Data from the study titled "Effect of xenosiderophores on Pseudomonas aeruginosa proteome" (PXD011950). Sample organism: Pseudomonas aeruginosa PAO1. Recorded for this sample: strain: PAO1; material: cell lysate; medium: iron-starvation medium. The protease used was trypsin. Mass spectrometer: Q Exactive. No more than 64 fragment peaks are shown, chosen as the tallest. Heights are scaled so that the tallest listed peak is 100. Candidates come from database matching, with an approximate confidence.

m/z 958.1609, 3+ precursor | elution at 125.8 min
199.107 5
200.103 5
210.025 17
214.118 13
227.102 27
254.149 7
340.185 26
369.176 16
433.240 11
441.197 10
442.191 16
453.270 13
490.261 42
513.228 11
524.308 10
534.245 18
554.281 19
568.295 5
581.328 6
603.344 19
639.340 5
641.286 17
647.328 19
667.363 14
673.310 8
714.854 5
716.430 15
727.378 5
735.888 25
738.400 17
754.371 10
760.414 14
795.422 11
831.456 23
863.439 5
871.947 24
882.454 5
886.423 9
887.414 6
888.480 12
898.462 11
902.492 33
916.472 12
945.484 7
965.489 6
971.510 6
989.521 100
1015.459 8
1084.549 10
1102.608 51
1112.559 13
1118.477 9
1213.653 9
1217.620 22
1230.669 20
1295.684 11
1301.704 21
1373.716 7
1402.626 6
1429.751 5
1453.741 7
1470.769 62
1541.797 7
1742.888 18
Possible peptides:
- DVPELLAGSTFPESQAQLSADLLGGGTAK	high, 99%
Molecular formula: C125H202N32O45
Calculated mass: 2871.4502 Da
Precursor error: +3.7 ppm
Intensity explained: 63%
Cleavages seen: 19 of 28
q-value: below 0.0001
Source protein: Probable periplasmic taurine-binding protein (PA3938, Q9HX78)
Taxon: Pseudomonas aeruginosa
Measured neutral mass: 2871.461 Da
Residues whose order the peaks leave open: D1-E4, P12-S14, G25-K29
Annotation: 199.107 is internal PE-CO | 200.103 is internal QA | 227.102 is internal PE | 340.185 is internal PEL | 433.240 is y5 | 441.197 is b4 | 442.191 is internal PESQ | 453.270 is internal PELL | 490.261 is y6 | 513.228 is internal PESQA | 524.308 is internal PELLA | 554.281 is b5 | 581.328 is internal PELLAG | 603.344 is y7 | 641.286 is internal PESQAQ | 667.363 is b6 | 716.430 is y8 | 738.400 is b7 | 795.422 is b8 | 831.456 is y9 | 863.439 is y18-NH3++ | 871.947 is y18++ | 882.454 is b9 | 902.492 is y10 | 945.484 is y19++ | 965.489 is b10-H2O | 971.510 is y11-H2O | 989.521 is y11 | 1102.608 is y12 | 1112.559 is b11-H2O | 1230.669 is y13 | 1301.704 is y14 | 1429.751 is y15 | 1742.888 is y18